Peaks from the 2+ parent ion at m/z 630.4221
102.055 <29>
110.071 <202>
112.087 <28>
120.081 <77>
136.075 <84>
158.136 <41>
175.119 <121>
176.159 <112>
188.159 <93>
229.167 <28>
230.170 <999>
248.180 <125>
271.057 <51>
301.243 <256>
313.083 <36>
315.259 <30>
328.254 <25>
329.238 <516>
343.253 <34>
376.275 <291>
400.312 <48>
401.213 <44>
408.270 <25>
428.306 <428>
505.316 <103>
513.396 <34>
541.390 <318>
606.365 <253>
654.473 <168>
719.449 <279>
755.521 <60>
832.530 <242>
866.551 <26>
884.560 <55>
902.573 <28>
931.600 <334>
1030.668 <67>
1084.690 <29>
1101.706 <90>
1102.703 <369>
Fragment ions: y1 +K[TMT6plex] = 376.275, y2 +E = 505.316, y3 +T = 606.365, y4 +I = 719.449, y5 +I = 832.530, y6 +V = 931.600, b1 +[TMT6plex]-V = 329.238, b2 +V = 428.306, b3 +I = 541.390, b4 +I = 654.473, b5 +T = 755.521, b6 +E = 884.560, b6-H2O = 866.551, a1 = 301.243, a2 = 400.312, a3 = 513.396, immonium E = 102.055, cleaved tag = 230.170
Peptide matches: {"[TMT6plex]-VVIITEK[TMT6plex]": "99%"}
Modifications: a TMT 6/10/11-plex tag on the N-terminus and a TMT 6/10/11-plex tag on K7 | Elemental formula: C53[13C]8H108N10[15N]2O15 | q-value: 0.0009 | Protein match: HSac2 domain-containing protein (NEMVEDRAFT_v1g127574, A7SQI5) | Position in protein: 47-53 | Order taken from the database: none

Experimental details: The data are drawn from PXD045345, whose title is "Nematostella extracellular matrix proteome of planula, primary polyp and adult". The origin of the sample is Nematostella vectensis. Conditions of this sample: material: decellularized mesoglea (extracellular matrix). The proteins had been digested by trypsin. Tandem mass spectra were obtained on Q Exactive.